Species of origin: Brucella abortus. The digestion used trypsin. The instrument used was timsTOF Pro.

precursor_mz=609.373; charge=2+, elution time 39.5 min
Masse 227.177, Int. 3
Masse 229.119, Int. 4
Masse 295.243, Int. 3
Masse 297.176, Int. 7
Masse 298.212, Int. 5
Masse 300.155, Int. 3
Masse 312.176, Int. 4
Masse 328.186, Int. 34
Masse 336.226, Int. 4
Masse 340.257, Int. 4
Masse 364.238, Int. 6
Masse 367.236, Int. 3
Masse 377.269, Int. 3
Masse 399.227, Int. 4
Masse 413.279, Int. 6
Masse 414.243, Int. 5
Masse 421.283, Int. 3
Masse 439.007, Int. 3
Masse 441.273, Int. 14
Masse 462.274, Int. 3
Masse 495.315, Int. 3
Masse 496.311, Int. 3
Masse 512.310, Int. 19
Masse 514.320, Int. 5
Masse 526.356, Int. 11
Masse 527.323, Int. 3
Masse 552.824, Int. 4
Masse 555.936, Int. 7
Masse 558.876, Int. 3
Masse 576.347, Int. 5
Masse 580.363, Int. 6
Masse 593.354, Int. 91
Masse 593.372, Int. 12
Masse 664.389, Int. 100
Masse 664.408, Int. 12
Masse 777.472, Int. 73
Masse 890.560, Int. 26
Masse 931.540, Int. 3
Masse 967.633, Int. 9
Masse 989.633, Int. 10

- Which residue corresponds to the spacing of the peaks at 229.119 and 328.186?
  Delta = 99.067; match: valine (V) (residue mass 99.068).

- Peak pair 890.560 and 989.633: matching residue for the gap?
  A residue mass of 99.068, that of valine (V), matches the observed gap of 99.073.

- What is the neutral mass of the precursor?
  Take the m/z, subtract 1.00728, multiply what remains by 2, and you get 1216.731 Da.

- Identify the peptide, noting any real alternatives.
  1) IDVLLAPLAHR	almost certain, 99%

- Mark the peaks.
  312.18 (y2) | 593.35 (y5) | 297.18 (y5(2+)) | 664.39 (y6) | 777.47 (y7) | 890.56 (y8) | 989.63 (y9) | 495.32 (y9(2+)) | 552.82 (y10(2+)) | 229.12 (b2) | 328.19 (b3) | 441.27 (b4) | 413.28 (a4) | 227.18 (int(LL)) | 298.21 (int(LLA))

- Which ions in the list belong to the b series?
  b2, b3 and b4.

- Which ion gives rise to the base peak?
  m/z 664.389 is assigned as y6, that is, the last 6 residues (APLAHR), charge 1+.